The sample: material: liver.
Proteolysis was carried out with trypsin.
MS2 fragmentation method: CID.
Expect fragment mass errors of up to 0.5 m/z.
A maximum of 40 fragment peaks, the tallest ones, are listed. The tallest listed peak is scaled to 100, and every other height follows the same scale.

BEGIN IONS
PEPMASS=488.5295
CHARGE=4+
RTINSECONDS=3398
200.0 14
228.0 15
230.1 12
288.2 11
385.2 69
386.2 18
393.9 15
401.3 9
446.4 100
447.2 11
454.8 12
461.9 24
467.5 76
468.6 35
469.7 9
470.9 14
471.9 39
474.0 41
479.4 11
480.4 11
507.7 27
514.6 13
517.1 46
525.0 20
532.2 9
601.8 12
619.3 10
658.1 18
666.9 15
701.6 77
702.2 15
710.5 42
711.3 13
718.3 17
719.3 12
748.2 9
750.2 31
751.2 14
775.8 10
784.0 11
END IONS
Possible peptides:
  [Carbamidomethyl]-IIKPC[Carbamidomethyl]NHVLSLSFPIR	very low
  IIKPC[Carbamidomethyl]NH[Carbamidomethyl]VLSLSFPIR	very low
Marked peaks for the leading candidate: 288.2: y2 | 385.2: y3 | 386.2: y3 isotope | 474.0: b12^3+ | 532.2: y4 | 619.3: y5 | 658.1: b11-H2O^2+ | 666.9: b11^2+ | 701.6: b12-H2O^2+ | 710.5: b12^2+ | 784.0: b13^2+